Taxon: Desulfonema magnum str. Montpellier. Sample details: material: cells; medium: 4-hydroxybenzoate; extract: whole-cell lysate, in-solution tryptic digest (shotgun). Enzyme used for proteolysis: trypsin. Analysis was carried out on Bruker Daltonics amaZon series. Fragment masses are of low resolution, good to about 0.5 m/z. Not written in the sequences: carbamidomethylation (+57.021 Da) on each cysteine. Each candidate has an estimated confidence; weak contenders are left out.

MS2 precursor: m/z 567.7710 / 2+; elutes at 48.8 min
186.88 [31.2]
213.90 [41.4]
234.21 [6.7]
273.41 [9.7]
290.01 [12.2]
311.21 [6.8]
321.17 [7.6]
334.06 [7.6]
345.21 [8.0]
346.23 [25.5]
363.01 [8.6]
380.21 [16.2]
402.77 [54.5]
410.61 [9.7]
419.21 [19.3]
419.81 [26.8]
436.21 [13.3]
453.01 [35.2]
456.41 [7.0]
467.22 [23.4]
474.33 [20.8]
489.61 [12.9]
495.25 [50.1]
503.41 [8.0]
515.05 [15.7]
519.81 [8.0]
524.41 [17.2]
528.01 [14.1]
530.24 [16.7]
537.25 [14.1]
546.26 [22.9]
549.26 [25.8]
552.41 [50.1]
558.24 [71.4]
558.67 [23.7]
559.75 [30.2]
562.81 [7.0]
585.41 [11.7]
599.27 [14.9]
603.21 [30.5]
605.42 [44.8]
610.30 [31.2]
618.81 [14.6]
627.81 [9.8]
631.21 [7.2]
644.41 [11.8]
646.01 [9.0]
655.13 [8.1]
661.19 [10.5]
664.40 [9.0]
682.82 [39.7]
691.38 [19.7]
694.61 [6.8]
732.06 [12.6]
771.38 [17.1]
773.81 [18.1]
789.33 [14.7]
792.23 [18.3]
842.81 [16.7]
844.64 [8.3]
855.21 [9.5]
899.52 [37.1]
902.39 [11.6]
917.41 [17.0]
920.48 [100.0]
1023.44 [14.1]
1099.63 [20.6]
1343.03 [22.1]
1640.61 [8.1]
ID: TIEDAMQAGAK
Confidence: confident
Chemical formula: C46H79N13O18S
Theoretical neutral mass: 1133.5387 Da
Precursor error: -9.9 ppm
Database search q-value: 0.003
From protein: 2-amino-3,7-dideoxy-D-threo-hept-6-ulosonate synthase (aroA', A0A975BV66)
Protein positions: 216-226
Taxon: Desulfonema magnum
Marked peaks: 346.23 = y4, 456.41 = y5-18, 474.33 = y5, 530.24 = b5, 558.67 = precursor-18^2+, 559.75 = precursor-17^2+, 605.42 = y6, 661.19 = b6, 771.38 = b7-18, 789.33 = b7, 899.52 = b9-18, 902.39 = y9-18, 917.41 = b9, 920.48 = y9